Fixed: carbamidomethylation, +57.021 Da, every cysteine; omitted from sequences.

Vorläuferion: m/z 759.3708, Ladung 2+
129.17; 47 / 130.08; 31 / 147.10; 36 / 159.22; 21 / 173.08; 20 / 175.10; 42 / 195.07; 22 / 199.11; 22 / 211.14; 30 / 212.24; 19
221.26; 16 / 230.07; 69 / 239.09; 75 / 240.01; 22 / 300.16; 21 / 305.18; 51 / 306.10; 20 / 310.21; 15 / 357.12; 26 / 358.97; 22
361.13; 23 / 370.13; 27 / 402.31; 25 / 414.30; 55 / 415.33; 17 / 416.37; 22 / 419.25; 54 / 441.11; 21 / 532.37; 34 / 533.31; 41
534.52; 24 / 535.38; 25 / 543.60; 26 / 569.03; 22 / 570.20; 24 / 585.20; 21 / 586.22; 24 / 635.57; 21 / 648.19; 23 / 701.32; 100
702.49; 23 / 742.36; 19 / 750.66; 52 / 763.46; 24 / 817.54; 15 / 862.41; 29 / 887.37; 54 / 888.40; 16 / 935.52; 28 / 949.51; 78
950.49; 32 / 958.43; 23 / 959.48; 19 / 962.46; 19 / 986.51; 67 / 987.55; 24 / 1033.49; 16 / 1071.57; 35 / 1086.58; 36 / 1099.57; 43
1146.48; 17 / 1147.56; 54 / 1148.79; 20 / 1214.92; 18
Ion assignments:
y1 +K 147.10
y3 +GT 305.18
y4 +N 419.25
y5 +L 532.37
y7 +WV 817.54
b4 414.30
b6 +GD 586.22
b7 +D 701.32
b8 +W 887.37
b9 +V 986.51
b10 +L 1099.57
y1-H2O 129.17
y4-NH3 402.31
b2-NH3 211.14
a9 958.43
p-H2O^2 750.66
imm. W 159.22
b4+i 415.33
b7+i 702.49
b8+i 888.40
b9+i 987.55
Sequence: ARADGDDWVLNGTK
Posterior probability: 0.99
Mods: none; Formula: C64H100N20O23; Precursor error: +0.0 ppm; Explained intensity: 40%; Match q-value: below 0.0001; From protein: Probable acyl-CoA dehydrogenase fadE25 (MSMEG_1821, A0QTF4); Position in protein: 150-163; Organism: Mycolicibacterium smegmatis; Observed mass: 1516.727 Da; Residues the ladder does not order: A1-D4, G5-D6, G12-T13

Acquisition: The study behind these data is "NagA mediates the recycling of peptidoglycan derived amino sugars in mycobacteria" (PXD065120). Derived from Mycolicibacterium smegmatis. Recorded for this sample: material: whole cells; medium: Middlebrook 7H9; time: mid-exponential phase (OD600 0.8); genotype: wild type. Digestion: trypsin. For these measurements the instrument was Orbitrap Fusion. Low-resolution MS/MS; allow 0.5 m/z on fragment masses.